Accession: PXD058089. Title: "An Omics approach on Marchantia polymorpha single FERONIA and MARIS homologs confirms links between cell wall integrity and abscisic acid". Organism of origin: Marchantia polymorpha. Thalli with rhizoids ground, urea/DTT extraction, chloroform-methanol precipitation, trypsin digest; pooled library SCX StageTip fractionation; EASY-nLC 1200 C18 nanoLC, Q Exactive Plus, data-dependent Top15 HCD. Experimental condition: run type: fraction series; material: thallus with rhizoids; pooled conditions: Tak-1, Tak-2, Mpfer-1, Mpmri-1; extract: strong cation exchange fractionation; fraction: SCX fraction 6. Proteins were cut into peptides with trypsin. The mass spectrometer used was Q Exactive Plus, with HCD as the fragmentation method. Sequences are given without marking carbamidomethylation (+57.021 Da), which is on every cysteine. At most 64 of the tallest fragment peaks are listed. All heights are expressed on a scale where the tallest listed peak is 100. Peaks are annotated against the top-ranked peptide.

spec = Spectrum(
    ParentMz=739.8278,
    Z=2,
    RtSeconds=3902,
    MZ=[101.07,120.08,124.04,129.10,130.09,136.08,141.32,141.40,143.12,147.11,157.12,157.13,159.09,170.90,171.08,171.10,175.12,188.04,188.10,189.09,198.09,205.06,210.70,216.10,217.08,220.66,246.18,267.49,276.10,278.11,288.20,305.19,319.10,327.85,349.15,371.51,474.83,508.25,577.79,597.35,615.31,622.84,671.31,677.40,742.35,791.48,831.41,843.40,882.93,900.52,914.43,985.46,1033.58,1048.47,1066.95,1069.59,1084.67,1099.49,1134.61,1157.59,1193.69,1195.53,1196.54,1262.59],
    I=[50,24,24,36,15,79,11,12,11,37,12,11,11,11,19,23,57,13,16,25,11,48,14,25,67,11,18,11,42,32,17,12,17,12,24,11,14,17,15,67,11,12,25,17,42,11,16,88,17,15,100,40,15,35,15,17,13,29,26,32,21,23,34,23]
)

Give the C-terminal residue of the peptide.
It is arginine (R).

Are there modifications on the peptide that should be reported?
Negative.

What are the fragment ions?
y1+: 175.12
y4+: 508.25
y5+: 671.31
y6+: 742.35
y7+: 843.40
y8+: 914.43
y9+: 985.46
b2+: 217.08
a2+: 189.09
int YNA: 349.15
immonium F: 120.08
immonium Y: 136.08

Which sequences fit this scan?
1. SEYNAATAYAFDR	almost certain, 99%

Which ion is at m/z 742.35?
m/z 742.35 is labelled y6+, which refers to the last 6 residues (AYAFDR), charge 1+.

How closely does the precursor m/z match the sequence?
m/z (calc) = 739.8310; error = -4.3 ppm.

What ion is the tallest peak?
m/z 914.43 represents y8+, namely the last 8 residues (ATAYAFDR), charge 1+.